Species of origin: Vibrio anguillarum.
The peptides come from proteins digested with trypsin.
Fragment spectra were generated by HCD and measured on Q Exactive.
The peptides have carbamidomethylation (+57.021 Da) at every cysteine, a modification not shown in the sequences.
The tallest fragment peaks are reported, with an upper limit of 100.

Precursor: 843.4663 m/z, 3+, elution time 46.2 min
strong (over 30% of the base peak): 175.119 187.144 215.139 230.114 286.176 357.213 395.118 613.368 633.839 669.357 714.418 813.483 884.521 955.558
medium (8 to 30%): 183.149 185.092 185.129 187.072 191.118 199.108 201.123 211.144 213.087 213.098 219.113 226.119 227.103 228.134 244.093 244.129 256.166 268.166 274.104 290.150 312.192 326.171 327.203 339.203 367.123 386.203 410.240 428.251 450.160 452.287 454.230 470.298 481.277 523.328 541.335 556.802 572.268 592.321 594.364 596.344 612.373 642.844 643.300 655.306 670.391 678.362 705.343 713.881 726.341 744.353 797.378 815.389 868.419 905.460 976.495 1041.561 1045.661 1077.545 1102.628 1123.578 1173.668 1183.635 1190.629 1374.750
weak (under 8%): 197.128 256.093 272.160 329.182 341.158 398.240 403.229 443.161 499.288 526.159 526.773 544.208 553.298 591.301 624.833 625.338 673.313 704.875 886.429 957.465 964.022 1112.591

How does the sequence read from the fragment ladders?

Precursor neutral mass is 2527.377 Da (m/z 843.4663, charge state 3+).

In the y series, reading runs from the C-terminus and begins at water plus a proton (19.018):
y1 175.119: +156.101 = R
y2 290.150: +115.031 = D
y3 403.229: +113.079 = L/I
y5 613.368: +210.139 = a gap that may be L/I + P (this step gives no order)
y6 714.418: +101.050 = T
y7 813.483: +99.065 = V
y8 884.521: +71.038 = A
y9 955.558: +71.037 = A
y10 1102.628: +147.070 = F
y11 1173.668: +71.040 = A
MH+ - last y ion: 1354.72 = residues not identified by this step

Stepping through the b ions from the N-terminus, beginning from a proton (1.007):
b2 215.139: +214.132 = a gap that may be L/I + T (this step gives no order)
b3 286.176: +71.037 = A
b4 357.213: +71.037 = A
b5 470.298: +113.085 = L/I
b6 541.335: +71.037 = A
b7 612.373: +71.038 = A
b? 1041.561: +429.188 = residues not identified by this step
b? 1112.591: +71.030 = A
b? 1183.635: +71.044 = A

Across the two ladders, b 1183.635 to the complement of y 1173.668: 172.09 = a gap that may be A + T (this step gives no order)

Partial sequence: (214.132 Da)AALAA(429.188 Da)AA(172.09 Da)AFAAVT(210.139 Da)LDR. Any L could be I.

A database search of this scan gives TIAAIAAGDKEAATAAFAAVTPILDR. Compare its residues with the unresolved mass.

TI weighs 214.132, for the gap of 214.132.
GDKE weighs 429.186, for the gap of 429.188.
TA weighs 172.085, for the gap of 172.09.
PI weighs 210.137, for the gap of 210.139.
Calculated mass 2527.365 Da; observed 2527.377 Da.

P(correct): 99%
Peak assignments: 175.119 y1, 290.150 y2, 403.229 y3, 613.368 y5, 714.418 y6, 813.483 y7, 884.521 y8, 955.558 y9, 1102.628 y10, 1173.668 y11, 215.139 b2, 286.176 b3, 357.213 b4, 470.298 b5, 541.335 b6, 612.373 b7, 1041.561 b11, 1112.591 b12, 556.802 b12++, 1183.635 b13, 592.321 b13++, 642.844 b14++, 678.362 b15++, 713.881 b16++, 386.203 y3-NH3, 499.288 y4-NH3, 596.344 y5-NH3, 398.240 y7-H2O++, 197.128 b2-H2O, 268.166 b3-H2O, 339.203 b4-H2O, 452.287 b5-H2O, 523.328 b6-H2O, 594.364 b7-H2O, 633.839 b14-H2O++, 669.357 b15-H2O++, 704.875 b16-H2O++, 187.144 a2, 183.149 int. PI-CO, 185.129 int. IA, 191.118 int. AF-CO, 199.108 int. TP, 201.123 int. VT, 211.144 int. PI, 219.113 int. AF, 244.093 int. AGD, 244.129 int. DK, 256.166 int. IAA, 272.160 int. AVT, 312.192 int. TPI, 327.203 int. AAIA, 329.182 int. KEA